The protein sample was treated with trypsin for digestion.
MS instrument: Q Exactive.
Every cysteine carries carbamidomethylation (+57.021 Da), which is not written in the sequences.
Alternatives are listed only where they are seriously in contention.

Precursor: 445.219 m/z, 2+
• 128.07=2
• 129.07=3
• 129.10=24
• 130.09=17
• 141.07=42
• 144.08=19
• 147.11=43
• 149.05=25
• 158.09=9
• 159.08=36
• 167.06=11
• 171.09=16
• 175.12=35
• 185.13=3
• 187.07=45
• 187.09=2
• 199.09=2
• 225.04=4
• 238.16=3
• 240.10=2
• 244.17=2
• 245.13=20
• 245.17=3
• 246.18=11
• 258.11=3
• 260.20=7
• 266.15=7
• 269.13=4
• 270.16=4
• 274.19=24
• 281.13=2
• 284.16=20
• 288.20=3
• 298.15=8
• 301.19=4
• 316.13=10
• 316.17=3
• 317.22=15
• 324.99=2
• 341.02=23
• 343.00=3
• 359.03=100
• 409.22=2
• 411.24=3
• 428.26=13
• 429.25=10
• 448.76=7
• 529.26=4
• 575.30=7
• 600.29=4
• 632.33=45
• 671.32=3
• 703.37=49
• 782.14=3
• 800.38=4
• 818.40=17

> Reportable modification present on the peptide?
Negative.

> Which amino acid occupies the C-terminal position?
Residue: lysine (K).

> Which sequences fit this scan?
ADAGEEGLK [firm, 99%]

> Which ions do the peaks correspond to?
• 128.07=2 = unknown
• 129.07=3 = unknown
• 129.10=24 = y1-H2O
• 130.09=17 = y1-NH3
• 141.07=42 = unknown
• 144.08=19 = unknown
• 147.11=43 = y1
• 149.05=25 = unknown
• 158.09=9 = unknown
• 159.08=36 = a2
• 167.06=11 = unknown
• 171.09=16 = unknown
• 175.12=35 = unknown
• 185.13=3 = unknown
• 187.07=45 = b2
• 187.09=2 = unknown
• 199.09=2 = unknown
• 225.04=4 = unknown
• 238.16=3 = unknown
• 240.10=2 = b3-H2O
• 244.17=2 = unknown
• 245.13=20 = unknown
• 245.17=3 = unknown
• 246.18=11 = unknown
• 258.11=3 = b3
• 260.20=7 = y2
• 266.15=7 = unknown
• 269.13=4 = unknown
• 270.16=4 = unknown
• 274.19=24 = unknown
• 281.13=2 = unknown
• 284.16=20 = unknown
• 288.20=3 = unknown
• 298.15=8 = unknown
• 301.19=4 = unknown
• 316.13=10 = unknown
• 316.17=3 = unknown
• 317.22=15 = y3
• 324.99=2 = unknown
• 341.02=23 = unknown
• 343.00=3 = unknown
• 359.03=100 = unknown
• 409.22=2 = unknown
• 411.24=3 = unknown
• 428.26=13 = y4-H2O
• 429.25=10 = unknown
• 448.76=7 = unknown
• 529.26=4 = unknown
• 575.30=7 = y5
• 600.29=4 = unknown
• 632.33=45 = y6
• 671.32=3 = unknown
• 703.37=49 = y7
• 782.14=3 = unknown
• 800.38=4 = y8-H2O
• 818.40=17 = y8

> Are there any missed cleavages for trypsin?
Zero.

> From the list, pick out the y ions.
y1, y2, y3, y5, y6, y7 and y8.

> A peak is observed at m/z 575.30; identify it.
That's y5 at m/z 575.30, in other words the last 5 residues (EEGLK), charge 1+.

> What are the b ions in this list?
b2 and b3.